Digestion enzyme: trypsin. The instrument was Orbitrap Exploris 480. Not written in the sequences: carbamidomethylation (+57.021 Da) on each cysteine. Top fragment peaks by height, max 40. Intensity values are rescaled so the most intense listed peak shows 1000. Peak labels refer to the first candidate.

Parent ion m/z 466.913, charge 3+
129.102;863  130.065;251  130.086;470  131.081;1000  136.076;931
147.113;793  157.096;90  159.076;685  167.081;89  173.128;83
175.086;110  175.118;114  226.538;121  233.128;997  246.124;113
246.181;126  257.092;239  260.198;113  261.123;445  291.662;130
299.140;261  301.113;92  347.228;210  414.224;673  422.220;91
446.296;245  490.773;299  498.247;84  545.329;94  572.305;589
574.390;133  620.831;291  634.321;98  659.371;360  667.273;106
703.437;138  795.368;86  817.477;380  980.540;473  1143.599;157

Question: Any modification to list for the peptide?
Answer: No.

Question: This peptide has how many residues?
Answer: A total of 12 residues.

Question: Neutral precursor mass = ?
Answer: The neutral mass is 1397.717 Da, from (m/z − 1.00728) × 3.

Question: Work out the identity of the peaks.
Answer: y1 at 147.113, y2 at 246.181, y3 at 347.228, y4 at 446.296, y5 at 574.390, y6 at 703.437, y7 at 817.477, y8 at 980.540, y8++ at 490.773, y9 at 1143.599, y9++ at 572.305, y10++ at 620.831, y10+++ at 414.224, b2 at 159.076, y1-H2O at 129.102, y1-NH3 at 130.086, a2 at 131.081, internal PY-CO at 233.128, internal PY at 261.123, internal PYYNE at 667.273, internal PYYNEK at 795.368, Y immonium at 136.076

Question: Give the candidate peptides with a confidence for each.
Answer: ASPYYNEKVTVK - 0.99